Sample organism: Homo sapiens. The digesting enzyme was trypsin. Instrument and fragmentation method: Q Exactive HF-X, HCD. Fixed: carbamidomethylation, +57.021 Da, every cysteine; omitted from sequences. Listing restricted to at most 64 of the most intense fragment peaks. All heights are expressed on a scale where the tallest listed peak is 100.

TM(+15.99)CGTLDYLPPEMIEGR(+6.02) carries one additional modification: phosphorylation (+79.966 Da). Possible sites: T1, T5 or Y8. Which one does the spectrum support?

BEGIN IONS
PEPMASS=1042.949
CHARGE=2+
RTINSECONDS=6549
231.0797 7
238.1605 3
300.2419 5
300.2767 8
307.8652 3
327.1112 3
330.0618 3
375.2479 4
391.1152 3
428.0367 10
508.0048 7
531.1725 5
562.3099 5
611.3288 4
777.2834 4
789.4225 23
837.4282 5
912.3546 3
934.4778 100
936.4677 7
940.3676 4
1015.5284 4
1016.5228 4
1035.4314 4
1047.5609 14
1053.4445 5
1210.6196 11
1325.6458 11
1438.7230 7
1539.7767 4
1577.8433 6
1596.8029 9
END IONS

The modification is on T1: T(+79.97)M(+15.99)CGTLDYLPPEMIEGR(+6.02). y13 at 1539.7767 and y14 at 1596.8029 can be explained by T1 but not by T5. y10 at 1210.6196, y11 at 1325.6458 and y14 at 1596.8029 can be explained by T1 but not by Y8.

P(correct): 99%
Peak annotations: b2-H3PO4 at 231.0797 | y2 at 238.1605 | b3-H3PO4 at 391.1152 | y5 at 611.3288 | b7-H3PO4 at 777.2834 | y7 at 837.4282 | y8 at 934.4778 | b8-H3PO4 at 940.3676 | y9 at 1047.5609 | b9-H3PO4 at 1053.4445 | y10 at 1210.6196 | y11 at 1325.6458 | y12 at 1438.7230 | y13 at 1539.7767 | y14 at 1596.8029